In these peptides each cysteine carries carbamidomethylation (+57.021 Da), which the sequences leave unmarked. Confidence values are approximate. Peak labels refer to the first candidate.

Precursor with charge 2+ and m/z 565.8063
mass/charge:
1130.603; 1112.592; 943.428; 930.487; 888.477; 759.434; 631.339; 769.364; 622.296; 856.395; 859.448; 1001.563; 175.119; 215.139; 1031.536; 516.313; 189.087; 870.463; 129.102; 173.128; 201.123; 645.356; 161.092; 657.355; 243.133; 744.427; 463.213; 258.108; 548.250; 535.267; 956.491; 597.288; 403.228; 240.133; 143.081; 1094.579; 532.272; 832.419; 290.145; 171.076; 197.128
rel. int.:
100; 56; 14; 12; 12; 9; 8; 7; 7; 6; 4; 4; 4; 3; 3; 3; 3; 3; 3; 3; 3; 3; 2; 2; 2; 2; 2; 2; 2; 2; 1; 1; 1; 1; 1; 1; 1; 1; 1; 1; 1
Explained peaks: y1 175.119; y2 290.145; y3 403.228; y4 516.313; y5 631.339; y6 759.434; y7 888.477; y8 1001.563; b2 243.133; b8 956.491; y7-H2O 870.463; b5-H2O 597.288; a2 215.139; parent 1130.603
Peptide: ELEKDLIDR (confidence 99%)
Chemical formula: C48H83N13O18
Monoisotopic mass: 1129.5979 Da
Precursor mass error: +0.1 ppm
Matched intensity: 51%
Cleavages seen: 8 of 8
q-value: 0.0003
Measured neutral mass: 1129.598 Da
Stretches of unproven order: none

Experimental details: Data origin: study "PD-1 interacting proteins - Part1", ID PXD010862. The sample was taken from Mus musculus. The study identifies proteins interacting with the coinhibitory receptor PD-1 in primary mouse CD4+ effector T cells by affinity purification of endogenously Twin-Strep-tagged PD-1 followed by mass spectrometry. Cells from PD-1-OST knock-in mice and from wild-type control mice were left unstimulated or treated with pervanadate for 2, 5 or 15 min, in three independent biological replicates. Conditions of this sample: material: CD4+ effector T cells; extract: Strep-Tactin affinity purification of PD-1 complexes. Proteins were subjected to digestion with trypsin. MS instrument: Orbitrap Fusion Lumos. Where isotope peaks gave a fragment's charge, it was converted to its singly charged m/z.